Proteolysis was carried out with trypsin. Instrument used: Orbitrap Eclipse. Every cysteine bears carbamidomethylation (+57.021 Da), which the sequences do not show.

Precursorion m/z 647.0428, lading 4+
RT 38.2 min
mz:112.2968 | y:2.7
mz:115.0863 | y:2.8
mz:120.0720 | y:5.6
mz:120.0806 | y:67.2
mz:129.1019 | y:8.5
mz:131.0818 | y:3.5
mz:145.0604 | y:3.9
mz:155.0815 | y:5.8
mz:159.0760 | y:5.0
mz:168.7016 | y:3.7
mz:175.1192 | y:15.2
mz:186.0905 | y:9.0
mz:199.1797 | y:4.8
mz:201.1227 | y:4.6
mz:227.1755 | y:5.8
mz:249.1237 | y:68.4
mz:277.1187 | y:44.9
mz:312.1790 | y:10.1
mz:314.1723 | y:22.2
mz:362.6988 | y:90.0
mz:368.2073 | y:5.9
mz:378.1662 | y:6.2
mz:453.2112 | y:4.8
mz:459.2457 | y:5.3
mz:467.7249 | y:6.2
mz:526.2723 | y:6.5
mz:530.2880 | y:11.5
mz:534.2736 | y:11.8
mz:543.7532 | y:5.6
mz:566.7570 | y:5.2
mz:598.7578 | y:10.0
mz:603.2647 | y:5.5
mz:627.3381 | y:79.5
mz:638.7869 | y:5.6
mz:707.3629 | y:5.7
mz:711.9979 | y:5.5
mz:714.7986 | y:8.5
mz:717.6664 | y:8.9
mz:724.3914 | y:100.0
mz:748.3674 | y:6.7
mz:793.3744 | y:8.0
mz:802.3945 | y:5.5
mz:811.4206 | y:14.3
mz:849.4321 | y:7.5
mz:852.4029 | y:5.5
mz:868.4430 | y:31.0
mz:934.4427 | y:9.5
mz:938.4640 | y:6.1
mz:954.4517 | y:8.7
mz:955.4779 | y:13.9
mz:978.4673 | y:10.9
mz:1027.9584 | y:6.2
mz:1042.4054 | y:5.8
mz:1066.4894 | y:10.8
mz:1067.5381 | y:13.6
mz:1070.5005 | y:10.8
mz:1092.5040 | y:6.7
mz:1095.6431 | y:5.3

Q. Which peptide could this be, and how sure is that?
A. FETGPGGRPPEEGGM[Oxidation]DSGSPPAFHR
Est. probability: 99%

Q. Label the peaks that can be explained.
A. {"immonium F": 120.0806, "int. TG-CO": 131.0818, "int. SG": 145.0604, "int. GP": 155.0815, "int. TG": 159.0760, "y1": 175.1192, "a2": 249.1237, "b2": 277.1187, "y2": 312.1790, "y5 2+": 314.1723, "y6 2+": 362.6988, "int. PGGR": 368.2073, "b3": 378.1662, "y3": 459.2457, "y4": 530.2880, "y5": 627.3381, "y6-NH3": 707.3629, "y21 3+": 717.6664, "y6": 724.3914, "b8": 802.3945, "y7": 811.4206, "y8": 868.4430, "y9": 955.4779, "y10": 1070.5005}

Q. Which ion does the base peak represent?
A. That's y6 at m/z 724.3914, in other words the last 6 residues (PPAFHR), charge 1+.